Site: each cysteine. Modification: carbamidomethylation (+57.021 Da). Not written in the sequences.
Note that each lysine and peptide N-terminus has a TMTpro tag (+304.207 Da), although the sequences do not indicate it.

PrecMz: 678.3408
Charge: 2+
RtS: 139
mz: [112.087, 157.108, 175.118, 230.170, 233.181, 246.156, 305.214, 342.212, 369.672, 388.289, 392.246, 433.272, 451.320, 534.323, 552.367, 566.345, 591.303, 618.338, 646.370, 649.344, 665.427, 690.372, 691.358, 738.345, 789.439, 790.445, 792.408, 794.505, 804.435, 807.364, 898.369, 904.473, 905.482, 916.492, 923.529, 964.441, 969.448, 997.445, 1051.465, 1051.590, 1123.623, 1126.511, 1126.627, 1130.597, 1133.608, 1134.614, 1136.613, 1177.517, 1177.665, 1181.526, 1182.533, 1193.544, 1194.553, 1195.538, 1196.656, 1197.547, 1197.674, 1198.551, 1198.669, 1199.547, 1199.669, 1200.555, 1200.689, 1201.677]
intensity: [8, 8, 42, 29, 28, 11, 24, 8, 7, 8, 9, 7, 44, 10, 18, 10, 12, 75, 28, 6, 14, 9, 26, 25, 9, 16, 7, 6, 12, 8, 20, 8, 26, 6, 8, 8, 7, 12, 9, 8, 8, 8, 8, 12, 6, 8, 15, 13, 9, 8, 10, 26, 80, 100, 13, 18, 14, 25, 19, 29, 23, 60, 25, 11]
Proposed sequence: SCADCVLAR - 99%
Mass error: +0.9 ppm | Intensity explained: 22% | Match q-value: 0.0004 | Observed mass: 1354.667 Da
Annotation:
mz,ion
175.118,y1
246.156,y2
618.338,y5
964.441,y8
392.246,b1
738.345,b4
898.369,b5
997.445,b6
157.108,y1-H2O
342.212,y3-NH3
969.448,a6
112.087,R-NH3 immonium
305.214,cleaved tag
Further peaks fit a co-eluting peptide: NGDVVDK, 2+, precursor 677.89. Ions: y1 451.320, y2 566.345, b3 591.303, b4 690.372, b5 789.439, b6 904.473

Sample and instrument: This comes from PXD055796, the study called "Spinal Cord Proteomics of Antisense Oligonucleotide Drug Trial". The sample was sourced from Homo sapiens. Recorded for this sample: run type: fraction series; material: spinal cord tissue; extract: high-pH reversed-phase peptide fraction; fraction: 58. Proteolytic enzyme: trypsin. Data were collected with HCD fragmentation on Orbitrap Astral.